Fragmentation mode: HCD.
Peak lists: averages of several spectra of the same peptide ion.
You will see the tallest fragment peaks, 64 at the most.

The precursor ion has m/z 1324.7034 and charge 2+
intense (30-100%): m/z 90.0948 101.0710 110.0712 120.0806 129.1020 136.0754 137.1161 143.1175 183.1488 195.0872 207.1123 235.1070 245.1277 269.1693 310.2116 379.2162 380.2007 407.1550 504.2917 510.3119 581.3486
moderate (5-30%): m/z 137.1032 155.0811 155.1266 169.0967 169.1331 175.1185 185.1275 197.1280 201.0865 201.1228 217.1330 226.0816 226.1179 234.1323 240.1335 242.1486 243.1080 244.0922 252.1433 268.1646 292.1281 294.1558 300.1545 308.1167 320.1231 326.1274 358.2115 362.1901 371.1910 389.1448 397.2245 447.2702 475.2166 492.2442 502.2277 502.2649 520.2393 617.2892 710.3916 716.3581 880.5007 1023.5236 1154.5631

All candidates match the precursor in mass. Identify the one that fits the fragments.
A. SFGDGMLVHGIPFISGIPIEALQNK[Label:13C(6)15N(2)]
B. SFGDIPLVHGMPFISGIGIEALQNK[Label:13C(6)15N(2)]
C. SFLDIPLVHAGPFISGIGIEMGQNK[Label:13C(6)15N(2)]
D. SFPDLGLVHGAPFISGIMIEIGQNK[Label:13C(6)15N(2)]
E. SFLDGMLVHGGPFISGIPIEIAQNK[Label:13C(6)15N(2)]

Candidate B: SFGDIPLVHGMPFISGIGIEALQNK[Label:13C(6)15N(2)]. Matched b and y ions by option: 9 for A, 14 for B, 4 for C, 6 for D and 7 for E.

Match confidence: 99%
Labelled peaks:
101.0710 → Imm-Q
110.0712 → Imm-H
120.0806 → Imm-F
137.1161 → y(1)-H2O
155.1266 → y(1)
185.1275 → internal AL
195.0872 → internal HG
201.0865 → internal EA
201.1228 → internal IS
207.1123 → a(2)
217.1330 → internal PF-CO
235.1070 → b(2)
242.1486 → internal LQ
243.1080 → internal QN
245.1277 → internal PF
252.1433 → y(2)-NH3
269.1693 → y(2)
292.1281 → b(3)
294.1558 → internal VHG
300.1545 → internal GIE
310.2116 → internal PLV
320.1231 → internal FGD
326.1274 → internal HGM
358.2115 → internal PFI
371.1910 → internal GIEA
379.2162 → y(3)-H2O
380.2007 → y(3)-NH3
389.1448 → b(4)-H2O
397.2245 → y(3)
407.1550 → b(4)
447.2702 → internal PLVH
492.2442 → a(5)
502.2277 → b(5)-H2O
502.2649 → internal PFISG
504.2917 → internal PLVHG
510.3119 → y(4)
520.2393 → b(5)
581.3486 → y(5)
617.2892 → b(6)
710.3916 → y(6)
880.5007 → y(8)
1023.5236 → b(10)
1154.5631 → b(11)